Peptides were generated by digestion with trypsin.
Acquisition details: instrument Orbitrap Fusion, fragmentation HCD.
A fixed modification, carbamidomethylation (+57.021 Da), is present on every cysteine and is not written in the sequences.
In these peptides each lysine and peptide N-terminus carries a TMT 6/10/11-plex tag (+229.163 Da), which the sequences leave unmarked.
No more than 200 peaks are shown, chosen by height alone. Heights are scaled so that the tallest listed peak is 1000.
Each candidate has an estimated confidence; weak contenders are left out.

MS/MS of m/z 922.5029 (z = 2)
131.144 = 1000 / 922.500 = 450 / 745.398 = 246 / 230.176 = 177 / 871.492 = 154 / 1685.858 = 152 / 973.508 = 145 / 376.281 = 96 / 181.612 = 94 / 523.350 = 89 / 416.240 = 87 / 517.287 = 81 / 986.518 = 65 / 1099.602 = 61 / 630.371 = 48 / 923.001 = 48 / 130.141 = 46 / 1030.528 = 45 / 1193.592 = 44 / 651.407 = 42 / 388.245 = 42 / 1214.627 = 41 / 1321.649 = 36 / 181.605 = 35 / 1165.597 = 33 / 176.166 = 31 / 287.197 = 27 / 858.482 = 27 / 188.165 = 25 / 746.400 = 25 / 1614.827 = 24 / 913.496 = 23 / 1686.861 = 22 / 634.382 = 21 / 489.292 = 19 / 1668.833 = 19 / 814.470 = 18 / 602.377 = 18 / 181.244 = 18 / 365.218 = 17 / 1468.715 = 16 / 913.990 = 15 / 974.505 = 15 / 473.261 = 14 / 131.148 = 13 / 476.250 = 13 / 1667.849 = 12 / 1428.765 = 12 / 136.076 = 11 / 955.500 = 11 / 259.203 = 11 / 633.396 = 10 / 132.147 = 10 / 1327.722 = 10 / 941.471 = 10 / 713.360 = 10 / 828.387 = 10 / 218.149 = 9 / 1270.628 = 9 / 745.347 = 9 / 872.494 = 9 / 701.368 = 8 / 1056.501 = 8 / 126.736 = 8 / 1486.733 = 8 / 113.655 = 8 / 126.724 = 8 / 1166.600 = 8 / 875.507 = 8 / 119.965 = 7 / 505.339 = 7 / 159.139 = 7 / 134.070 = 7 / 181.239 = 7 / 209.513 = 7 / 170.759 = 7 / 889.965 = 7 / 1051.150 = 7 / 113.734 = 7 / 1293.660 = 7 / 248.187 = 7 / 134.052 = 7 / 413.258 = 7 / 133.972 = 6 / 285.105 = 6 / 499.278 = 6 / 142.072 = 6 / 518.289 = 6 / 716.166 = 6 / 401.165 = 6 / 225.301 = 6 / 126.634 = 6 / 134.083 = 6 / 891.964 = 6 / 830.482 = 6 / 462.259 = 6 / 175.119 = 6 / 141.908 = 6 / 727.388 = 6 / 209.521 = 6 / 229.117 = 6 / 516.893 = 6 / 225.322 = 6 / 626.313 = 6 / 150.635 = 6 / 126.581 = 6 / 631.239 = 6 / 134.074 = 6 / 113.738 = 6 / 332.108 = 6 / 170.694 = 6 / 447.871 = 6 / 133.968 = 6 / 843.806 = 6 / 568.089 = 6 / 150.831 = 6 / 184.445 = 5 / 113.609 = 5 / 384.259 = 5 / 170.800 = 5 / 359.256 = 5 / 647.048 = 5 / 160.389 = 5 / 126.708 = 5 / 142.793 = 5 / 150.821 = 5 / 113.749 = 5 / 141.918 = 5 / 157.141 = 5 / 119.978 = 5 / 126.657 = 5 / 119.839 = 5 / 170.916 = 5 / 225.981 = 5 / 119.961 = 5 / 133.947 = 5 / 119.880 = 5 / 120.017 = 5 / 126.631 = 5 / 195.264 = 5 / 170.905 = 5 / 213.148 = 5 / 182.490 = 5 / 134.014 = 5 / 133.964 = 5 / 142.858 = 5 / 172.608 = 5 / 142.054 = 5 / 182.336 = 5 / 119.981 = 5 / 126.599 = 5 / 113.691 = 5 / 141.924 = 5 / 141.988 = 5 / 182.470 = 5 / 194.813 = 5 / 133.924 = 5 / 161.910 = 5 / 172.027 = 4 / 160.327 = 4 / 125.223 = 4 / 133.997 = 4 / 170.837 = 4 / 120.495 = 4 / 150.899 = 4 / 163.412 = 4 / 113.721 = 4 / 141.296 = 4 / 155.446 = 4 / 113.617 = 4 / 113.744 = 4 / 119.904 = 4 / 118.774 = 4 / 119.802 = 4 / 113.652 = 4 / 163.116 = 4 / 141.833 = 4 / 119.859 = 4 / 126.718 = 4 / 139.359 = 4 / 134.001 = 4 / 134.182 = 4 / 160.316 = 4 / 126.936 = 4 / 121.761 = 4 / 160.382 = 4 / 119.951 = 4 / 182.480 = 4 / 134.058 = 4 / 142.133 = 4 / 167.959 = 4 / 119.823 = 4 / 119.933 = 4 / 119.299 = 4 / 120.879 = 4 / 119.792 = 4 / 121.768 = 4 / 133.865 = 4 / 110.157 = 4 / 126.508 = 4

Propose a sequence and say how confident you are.
GETIDIDGYQFK (firm, 99%)

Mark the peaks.
376.281 [y1] | 523.350 [y2] | 651.407 [y3] | 814.470 [y4] | 871.492 [y5] | 986.518 [y6] | 1099.602 [y7] | 1214.627 [y8] | 1327.722 [y9] | 1428.765 [y10] | 287.197 [b1] | 416.240 [b2] | 517.287 [b3] | 630.371 [b4] | 745.398 [b5] | 858.482 [b6] | 973.508 [b7] | 1030.528 [b8] | 1193.592 [b9] | 1321.649 [b10] | 1468.715 [b11] | 359.256 [y1-NH3] | 505.339 [y2-H2O] | 633.396 [y3-H2O] | 634.382 [y3-NH3] | 499.278 [b3-H2O] | 727.388 [b5-H2O] | 955.500 [b7-H2O] | 259.203 [a1] | 388.245 [a2] | 489.292 [a3] | 602.377 [a4] | 830.482 [a6] | 1165.597 [a9] | 1293.660 [a10] | 913.496 [parent-H2O++] | 922.500 [parent++] | 136.076 [Y immonium] | 130.141 [reporter ion] | 131.144 [reporter ion] | 131.148 [reporter ion] | 132.147 [reporter ion isotope] | 518.289 [b3 isotope] | 746.400 [b5 isotope] | 872.494 [y5 isotope] | 913.990 [parent-H2O++ isotope] | 923.001 [parent++ isotope] | 974.505 [b7 isotope] | 1166.600 [a9 isotope]

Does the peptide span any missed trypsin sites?
None present.

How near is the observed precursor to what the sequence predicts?
Calculation gives m/z 922.4957, hence an error of +7.8 ppm.